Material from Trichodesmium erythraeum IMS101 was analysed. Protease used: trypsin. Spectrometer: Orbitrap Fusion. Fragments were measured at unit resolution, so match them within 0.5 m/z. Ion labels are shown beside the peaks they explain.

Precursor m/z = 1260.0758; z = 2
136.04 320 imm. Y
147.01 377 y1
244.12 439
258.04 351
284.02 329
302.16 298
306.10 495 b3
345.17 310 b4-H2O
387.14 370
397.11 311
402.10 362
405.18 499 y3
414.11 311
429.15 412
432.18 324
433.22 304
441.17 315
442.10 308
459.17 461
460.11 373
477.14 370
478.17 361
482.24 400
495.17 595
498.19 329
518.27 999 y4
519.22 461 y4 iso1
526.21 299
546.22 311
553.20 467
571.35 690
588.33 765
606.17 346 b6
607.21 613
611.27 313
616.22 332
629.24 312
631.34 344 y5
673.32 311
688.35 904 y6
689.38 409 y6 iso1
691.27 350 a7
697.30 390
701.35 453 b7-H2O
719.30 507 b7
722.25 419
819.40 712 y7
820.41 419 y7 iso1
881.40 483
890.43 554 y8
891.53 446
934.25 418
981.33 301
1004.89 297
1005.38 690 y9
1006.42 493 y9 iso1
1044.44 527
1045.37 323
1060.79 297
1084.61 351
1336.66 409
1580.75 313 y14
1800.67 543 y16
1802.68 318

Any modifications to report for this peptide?
No reportable modification.

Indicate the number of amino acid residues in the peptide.
A total of 23 residues.

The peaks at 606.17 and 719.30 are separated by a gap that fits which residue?
The spacing of 113.13 matches leucine or isoleucine (L/I), whose residue mass is 113.08.

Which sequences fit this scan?
FGTGDQIGYADNFQDAMGILEEK
Assignment confidence: 0.99

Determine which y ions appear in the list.
y1, y3, y4, y5, y6, y7, y8, y9, y14 and y16.